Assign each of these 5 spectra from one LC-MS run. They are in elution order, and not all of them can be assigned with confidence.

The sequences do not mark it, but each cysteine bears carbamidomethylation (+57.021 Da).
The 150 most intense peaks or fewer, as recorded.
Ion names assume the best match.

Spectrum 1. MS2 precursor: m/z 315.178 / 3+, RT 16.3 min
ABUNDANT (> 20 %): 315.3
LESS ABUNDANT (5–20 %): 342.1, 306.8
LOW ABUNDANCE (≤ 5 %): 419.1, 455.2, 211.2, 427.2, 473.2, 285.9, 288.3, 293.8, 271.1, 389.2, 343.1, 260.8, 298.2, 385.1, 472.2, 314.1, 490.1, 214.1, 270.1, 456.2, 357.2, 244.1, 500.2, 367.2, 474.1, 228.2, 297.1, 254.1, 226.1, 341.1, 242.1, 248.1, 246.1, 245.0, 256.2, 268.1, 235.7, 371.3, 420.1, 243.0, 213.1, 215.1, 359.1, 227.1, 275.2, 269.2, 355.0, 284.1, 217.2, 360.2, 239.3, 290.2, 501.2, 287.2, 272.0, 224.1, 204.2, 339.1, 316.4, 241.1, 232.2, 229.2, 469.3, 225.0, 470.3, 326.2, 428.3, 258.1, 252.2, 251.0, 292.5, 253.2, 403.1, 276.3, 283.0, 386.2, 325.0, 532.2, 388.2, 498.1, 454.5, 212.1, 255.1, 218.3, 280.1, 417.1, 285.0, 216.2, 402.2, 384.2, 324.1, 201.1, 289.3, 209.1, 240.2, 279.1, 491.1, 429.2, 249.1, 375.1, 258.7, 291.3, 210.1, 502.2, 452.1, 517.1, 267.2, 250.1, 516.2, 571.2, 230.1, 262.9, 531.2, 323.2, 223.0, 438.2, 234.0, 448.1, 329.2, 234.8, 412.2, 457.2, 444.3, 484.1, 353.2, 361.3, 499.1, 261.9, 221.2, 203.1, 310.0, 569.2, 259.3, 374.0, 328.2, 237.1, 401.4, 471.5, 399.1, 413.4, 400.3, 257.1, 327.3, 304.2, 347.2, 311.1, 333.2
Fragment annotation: none made
Suggested sequence: none found

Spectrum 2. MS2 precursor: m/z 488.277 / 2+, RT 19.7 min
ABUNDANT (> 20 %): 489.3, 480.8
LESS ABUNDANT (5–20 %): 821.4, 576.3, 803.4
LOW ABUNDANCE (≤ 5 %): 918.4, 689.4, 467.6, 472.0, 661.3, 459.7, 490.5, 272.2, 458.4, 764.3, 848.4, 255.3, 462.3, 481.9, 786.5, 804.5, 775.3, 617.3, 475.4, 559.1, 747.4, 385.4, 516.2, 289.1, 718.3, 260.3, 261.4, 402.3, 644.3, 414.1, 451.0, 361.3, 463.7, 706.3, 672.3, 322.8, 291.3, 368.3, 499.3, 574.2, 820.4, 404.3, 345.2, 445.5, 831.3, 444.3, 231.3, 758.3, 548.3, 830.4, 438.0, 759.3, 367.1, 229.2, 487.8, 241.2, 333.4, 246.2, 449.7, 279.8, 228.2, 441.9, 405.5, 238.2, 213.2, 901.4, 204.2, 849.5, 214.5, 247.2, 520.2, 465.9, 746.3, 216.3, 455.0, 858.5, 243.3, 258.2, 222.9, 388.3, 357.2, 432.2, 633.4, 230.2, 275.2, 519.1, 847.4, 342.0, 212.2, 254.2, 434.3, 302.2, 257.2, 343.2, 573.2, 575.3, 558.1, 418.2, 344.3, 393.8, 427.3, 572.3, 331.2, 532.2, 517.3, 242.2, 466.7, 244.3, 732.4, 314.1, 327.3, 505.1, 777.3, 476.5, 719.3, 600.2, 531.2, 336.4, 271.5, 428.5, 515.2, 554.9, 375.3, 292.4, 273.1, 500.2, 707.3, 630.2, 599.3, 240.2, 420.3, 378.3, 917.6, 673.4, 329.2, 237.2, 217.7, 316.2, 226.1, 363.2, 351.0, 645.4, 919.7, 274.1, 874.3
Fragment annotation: none made
Suggested sequence: unidentified

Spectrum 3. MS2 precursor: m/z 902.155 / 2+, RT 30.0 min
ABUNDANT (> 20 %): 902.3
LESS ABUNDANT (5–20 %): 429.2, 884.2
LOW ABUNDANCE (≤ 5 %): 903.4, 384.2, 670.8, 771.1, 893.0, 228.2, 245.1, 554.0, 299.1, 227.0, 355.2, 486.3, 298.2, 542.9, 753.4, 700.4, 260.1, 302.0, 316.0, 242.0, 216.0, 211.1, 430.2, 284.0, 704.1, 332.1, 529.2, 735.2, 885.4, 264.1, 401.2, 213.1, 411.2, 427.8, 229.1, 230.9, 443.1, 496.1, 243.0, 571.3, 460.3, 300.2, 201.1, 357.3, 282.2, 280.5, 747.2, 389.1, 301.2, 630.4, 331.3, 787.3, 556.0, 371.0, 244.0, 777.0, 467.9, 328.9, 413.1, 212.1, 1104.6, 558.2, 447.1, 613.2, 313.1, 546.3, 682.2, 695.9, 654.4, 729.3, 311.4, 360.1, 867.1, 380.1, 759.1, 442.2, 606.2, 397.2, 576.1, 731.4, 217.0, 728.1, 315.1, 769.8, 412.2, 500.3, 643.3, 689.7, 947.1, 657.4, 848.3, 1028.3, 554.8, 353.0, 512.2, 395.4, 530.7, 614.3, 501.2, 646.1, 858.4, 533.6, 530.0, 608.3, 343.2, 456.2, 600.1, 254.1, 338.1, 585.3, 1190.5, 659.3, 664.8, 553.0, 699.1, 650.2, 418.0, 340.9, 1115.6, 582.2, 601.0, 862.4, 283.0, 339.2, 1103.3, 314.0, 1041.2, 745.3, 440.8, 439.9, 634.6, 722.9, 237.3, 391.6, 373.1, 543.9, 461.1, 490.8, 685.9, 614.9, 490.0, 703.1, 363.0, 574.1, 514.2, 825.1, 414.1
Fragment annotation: none made
Suggested sequence: no reliable match

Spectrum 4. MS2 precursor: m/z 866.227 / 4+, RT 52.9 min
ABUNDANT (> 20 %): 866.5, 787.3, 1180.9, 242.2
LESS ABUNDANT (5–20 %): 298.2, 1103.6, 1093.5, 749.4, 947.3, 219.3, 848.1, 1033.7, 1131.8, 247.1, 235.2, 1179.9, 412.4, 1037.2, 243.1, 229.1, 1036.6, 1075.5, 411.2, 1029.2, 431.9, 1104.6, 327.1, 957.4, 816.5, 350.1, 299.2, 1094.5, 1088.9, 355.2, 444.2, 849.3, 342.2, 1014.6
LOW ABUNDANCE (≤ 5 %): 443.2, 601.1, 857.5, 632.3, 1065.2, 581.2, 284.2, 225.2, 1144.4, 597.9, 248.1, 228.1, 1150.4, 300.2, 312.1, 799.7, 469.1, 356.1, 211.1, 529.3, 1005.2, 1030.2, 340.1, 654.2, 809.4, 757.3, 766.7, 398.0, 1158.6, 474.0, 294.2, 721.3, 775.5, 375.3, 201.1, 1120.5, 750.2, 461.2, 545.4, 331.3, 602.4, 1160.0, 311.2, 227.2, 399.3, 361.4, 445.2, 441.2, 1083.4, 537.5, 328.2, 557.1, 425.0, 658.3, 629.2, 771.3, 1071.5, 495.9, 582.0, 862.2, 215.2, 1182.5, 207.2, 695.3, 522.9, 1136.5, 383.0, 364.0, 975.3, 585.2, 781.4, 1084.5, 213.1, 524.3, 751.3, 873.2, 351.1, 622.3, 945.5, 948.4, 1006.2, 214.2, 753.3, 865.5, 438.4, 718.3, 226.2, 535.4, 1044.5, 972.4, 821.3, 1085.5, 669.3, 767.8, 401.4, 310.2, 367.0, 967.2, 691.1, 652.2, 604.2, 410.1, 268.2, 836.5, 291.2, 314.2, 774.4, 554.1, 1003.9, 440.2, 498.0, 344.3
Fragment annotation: none made
Suggested sequence: no confident match

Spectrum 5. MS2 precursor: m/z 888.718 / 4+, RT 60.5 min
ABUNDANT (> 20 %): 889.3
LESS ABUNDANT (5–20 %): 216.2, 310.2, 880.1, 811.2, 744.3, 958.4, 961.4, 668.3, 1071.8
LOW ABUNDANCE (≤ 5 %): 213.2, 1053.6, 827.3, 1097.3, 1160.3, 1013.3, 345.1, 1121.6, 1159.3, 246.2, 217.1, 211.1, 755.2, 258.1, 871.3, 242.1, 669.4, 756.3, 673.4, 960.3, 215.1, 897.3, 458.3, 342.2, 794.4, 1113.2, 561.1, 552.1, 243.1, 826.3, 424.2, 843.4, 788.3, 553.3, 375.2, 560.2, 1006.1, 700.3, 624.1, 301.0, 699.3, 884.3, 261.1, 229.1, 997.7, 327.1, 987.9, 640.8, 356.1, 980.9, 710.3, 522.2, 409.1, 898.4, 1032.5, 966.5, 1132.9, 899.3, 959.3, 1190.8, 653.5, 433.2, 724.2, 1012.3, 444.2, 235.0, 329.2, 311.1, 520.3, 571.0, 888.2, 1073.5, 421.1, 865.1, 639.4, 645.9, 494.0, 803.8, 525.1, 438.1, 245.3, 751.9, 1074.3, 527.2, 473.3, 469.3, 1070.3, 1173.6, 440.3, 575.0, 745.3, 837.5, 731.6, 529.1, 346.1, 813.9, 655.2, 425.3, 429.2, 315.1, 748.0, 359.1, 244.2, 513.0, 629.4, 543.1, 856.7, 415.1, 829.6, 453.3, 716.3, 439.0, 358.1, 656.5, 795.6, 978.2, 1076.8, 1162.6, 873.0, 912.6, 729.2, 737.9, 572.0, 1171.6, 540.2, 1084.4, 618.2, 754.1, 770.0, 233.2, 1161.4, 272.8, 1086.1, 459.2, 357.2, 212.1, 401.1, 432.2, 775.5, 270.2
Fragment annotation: none made
Suggested sequence: no reliable match

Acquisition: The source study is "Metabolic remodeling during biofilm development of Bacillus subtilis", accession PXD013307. The specimen is from Bacillus subtilis subsp. subtilis NCIB 3610 = ATCC 6051 = DSM 10. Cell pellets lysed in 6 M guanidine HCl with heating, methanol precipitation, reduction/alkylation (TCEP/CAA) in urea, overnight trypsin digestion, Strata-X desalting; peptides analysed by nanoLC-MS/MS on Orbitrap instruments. Experimental condition: strain: NCIB 3610; material: pellicle biofilm cells; time: 32 h. Digestion enzyme: trypsin. MS/MS fragmentation: HCD. Expect fragment mass errors of up to 0.5 m/z.